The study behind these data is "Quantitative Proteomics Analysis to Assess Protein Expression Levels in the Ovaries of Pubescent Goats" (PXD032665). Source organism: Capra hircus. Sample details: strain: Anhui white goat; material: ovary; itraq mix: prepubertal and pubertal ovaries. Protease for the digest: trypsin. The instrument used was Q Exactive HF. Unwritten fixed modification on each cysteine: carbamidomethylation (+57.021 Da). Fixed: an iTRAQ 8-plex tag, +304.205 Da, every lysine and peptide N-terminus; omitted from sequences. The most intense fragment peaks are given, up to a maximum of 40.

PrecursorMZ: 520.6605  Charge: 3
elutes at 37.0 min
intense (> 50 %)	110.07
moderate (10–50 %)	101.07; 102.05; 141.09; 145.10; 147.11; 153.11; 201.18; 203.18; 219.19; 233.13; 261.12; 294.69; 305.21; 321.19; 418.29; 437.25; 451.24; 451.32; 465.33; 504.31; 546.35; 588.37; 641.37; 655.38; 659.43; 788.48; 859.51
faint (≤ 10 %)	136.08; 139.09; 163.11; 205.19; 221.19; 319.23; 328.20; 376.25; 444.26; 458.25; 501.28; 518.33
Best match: LQLEAIHK
ID confidence: 99%
PTMs: only the fixed ones | Formula: C57[13C]14H122N18[15N]2O18 | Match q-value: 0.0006 | Measured neutral mass: 1558.960 Da | Residues the ladder does not order: none
Peak labels: 110.07 immonium H; 451.32 y1; 418.29 b1; 546.35 b2; 294.69 y2(2+); 788.48 b4; 305.21 whole tag; 588.37 y2; 101.07 immonium Q; 659.43 b3; 102.05 immonium E; 859.51 b5